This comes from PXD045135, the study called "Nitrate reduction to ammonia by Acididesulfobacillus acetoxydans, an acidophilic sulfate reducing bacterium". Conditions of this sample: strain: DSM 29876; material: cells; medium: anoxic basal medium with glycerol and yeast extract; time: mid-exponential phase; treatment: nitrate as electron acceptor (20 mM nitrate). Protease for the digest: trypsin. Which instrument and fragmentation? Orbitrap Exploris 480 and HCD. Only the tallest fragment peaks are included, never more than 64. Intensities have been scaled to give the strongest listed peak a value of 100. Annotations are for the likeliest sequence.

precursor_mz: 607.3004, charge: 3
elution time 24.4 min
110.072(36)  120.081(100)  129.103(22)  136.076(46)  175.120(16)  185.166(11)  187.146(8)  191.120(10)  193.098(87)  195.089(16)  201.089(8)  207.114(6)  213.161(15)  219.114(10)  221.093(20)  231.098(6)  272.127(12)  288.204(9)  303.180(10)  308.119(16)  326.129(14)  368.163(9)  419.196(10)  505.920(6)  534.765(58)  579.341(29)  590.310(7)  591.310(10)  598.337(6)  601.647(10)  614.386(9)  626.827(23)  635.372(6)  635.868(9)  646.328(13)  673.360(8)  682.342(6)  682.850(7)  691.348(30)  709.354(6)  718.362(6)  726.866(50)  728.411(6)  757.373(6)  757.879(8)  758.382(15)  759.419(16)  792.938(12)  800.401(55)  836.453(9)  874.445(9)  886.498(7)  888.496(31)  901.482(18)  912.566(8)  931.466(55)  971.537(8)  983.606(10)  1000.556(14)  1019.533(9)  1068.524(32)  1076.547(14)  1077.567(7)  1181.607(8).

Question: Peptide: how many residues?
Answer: Peptide length = 16 residues.

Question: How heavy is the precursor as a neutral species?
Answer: 1818.879 Da, i.e. (m/z − 1.00728) × 3.

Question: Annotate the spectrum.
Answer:
y1: 175.120
y2: 303.180
y5: 646.328
y6: 759.419
y7: 874.445
y8: 931.466
y9: 1068.524
y9^2: 534.765
y10: 1181.607
y10^2: 591.310
y11^2: 626.827
y12^2: 691.348
y13^2: 726.866
y14^2: 800.401
b2: 221.093
b3: 368.163
y12-H2O^2: 682.342
y13-NH3^2: 718.362
a2: 193.098
int(FA-CO): 191.120
int(HG): 195.089
int(AE): 201.089
int(FA): 219.114
int(AEA): 272.127
int(FAEA): 419.196
imm H: 110.072
imm F: 120.081
imm Y: 136.076
y12-H2O^2 13C: 682.850

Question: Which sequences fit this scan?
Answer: GYFAEALHGDLSQQQR
Reliability: 99%

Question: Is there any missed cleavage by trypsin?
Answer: None.

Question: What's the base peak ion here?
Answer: The annotation at m/z 120.081 is imm F, which stands for the immonium ion of phenylalanine.